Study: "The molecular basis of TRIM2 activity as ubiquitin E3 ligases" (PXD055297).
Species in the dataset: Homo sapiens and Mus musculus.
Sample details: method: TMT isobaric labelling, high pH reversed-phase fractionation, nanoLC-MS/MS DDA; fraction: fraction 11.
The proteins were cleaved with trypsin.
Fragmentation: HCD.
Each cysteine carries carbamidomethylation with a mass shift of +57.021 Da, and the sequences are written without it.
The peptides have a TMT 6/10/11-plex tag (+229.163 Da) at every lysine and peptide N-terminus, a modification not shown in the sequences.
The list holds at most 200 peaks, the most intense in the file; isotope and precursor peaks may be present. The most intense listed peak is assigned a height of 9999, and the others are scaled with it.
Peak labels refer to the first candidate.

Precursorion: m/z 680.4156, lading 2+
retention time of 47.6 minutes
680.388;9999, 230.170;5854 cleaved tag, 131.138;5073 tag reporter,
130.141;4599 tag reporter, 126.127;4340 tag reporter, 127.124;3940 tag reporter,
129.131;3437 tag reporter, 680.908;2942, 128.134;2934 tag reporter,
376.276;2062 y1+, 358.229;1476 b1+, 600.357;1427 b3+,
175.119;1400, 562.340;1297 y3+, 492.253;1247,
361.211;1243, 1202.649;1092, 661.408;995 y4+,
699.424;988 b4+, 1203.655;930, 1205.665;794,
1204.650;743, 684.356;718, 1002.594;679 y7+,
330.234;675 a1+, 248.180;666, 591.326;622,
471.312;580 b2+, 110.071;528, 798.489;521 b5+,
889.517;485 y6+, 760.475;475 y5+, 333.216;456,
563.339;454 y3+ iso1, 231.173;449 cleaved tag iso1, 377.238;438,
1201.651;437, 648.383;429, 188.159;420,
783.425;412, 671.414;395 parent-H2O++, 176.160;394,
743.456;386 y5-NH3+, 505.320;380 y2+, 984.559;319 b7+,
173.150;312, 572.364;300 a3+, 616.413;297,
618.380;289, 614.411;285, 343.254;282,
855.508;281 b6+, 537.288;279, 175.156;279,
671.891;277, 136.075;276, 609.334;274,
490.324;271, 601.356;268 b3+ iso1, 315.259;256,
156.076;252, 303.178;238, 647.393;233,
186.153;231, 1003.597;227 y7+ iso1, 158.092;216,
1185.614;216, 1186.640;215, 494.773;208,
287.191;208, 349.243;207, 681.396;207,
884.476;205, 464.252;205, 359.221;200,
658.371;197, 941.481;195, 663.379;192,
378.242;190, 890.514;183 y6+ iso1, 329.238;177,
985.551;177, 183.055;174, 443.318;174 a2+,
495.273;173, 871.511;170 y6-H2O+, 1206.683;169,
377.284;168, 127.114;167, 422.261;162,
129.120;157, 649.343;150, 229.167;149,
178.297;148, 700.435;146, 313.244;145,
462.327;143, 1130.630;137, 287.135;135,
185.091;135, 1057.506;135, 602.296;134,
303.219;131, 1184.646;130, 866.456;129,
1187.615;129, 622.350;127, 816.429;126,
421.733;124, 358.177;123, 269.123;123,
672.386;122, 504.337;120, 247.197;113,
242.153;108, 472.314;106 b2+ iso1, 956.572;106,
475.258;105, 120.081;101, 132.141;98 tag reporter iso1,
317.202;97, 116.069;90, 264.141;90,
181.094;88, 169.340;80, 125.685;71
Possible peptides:
#1 QLEVVGEK, secure, 99%
Chemical formula: C55[13C]8H108N12[15N]2O18 | Theoretical neutral mass: 1358.8175 Da | Cleavages seen: 7 of 7 | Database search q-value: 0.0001 | From protein: Protein O-mannosyl-transferase 1 (Pomt1, Q8R2R1) | Residues: 490-497 | Protein's organism: Mus musculus | Stretches of unproven order: none